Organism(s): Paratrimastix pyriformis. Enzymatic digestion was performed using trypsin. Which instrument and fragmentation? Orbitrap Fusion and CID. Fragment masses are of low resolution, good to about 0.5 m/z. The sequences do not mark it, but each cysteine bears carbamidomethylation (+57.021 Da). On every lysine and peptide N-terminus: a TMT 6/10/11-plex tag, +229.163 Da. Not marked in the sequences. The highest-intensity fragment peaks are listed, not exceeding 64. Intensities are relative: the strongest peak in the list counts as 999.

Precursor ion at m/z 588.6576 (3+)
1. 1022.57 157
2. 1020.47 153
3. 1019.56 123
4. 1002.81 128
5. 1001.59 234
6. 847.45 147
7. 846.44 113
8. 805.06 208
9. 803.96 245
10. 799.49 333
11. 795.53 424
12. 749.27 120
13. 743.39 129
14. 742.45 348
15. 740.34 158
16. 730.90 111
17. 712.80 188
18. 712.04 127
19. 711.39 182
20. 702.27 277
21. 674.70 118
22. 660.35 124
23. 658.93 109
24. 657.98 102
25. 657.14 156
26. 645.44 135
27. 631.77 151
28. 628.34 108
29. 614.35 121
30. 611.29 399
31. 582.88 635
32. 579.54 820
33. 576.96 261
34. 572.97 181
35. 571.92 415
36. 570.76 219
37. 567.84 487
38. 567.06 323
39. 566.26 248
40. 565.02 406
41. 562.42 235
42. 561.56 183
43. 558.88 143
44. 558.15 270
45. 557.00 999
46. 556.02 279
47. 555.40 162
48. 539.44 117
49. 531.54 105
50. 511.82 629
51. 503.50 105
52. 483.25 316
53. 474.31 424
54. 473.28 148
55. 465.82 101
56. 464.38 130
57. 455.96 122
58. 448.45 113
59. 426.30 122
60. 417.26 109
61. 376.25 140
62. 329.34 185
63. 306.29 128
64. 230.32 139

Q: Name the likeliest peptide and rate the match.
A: ITIGQGPQEHGLER (confidence 99%)

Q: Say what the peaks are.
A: [(306.29, "y5++"), (417.26, "y3"), (474.31, "y4"), (483.25, "y8++"), (511.82, "y9++"), (582.88, "prec-H2O+++"), (611.29, "y5"), (614.35, "b4"), (711.39, "y13++"), (730.90, "b12++"), (740.34, "y6"), (742.45, "b5"), (743.39, "b5 isotope"), (795.53, "b13++"), (799.49, "b6"), (1022.57, "y9")]

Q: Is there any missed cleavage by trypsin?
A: The peptide contains none.

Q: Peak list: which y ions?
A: y3, y4, y5, y6, y8, y9 and y13.

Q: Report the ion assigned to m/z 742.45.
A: m/z 742.45 = b5; the first 5 residues (ITIGQ), charge 1+.